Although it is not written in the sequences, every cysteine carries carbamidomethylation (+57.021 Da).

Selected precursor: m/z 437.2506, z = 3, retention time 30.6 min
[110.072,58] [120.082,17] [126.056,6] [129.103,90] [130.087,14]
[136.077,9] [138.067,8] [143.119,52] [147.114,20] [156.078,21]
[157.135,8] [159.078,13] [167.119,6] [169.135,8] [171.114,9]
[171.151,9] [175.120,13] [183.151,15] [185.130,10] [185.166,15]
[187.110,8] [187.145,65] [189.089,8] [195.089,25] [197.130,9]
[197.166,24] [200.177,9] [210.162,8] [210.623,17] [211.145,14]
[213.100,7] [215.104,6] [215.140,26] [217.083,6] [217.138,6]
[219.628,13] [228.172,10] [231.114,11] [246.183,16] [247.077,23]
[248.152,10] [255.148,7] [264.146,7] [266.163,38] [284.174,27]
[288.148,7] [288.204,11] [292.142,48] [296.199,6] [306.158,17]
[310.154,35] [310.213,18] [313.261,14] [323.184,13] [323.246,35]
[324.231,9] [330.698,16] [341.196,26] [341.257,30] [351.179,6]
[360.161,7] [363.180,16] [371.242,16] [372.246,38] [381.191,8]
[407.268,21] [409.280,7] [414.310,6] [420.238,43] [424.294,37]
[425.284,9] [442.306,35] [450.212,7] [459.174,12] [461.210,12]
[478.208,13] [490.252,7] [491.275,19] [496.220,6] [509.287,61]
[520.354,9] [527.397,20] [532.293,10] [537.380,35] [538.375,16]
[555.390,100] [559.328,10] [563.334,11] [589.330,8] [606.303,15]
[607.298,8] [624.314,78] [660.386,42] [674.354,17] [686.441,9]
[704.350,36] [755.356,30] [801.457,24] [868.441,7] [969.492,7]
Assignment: KVITLMDAPGHK
Match confidence: 0.99
Bonds covered: 10 of 11
Protein: HBS1-like protein (HBS1L, Q9Y450)
Measured neutral mass: 1308.730 Da
Order not shown by the fragments: K1-V2
Peak identities: 147.114 = y1, 284.174 = y2, 341.196 = y3, 219.628 = y4++, 509.287 = y5, 255.148 = y5++, 624.314 = y6, 755.356 = y7, 868.441 = y8, 969.492 = y9, 228.172 = b2, 341.257 = b3, 442.306 = b4, 555.390 = b5, 801.457 = b7, 129.103 = y1-H2O, 130.087 = y1-NH3, 266.163 = y2-H2O, 323.184 = y3-H2O, 420.238 = y4-H2O, 606.303 = y6-H2O, 210.162 = b2-H2O, 211.145 = b2-NH3, 323.246 = b3-H2O, 324.231 = b3-NH3, 424.294 = b4-H2O, 537.380 = b5-H2O, 200.177 = a2, 313.261 = a3, 414.310 = a4, 527.397 = a5, 292.142 = internal PGH, 360.161 = internal LMD, 363.180 = internal APGH, 461.210 = internal TLMD, 110.072 = H immonium

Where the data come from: organism=Homo sapiens. Fragmentation was done with HCD.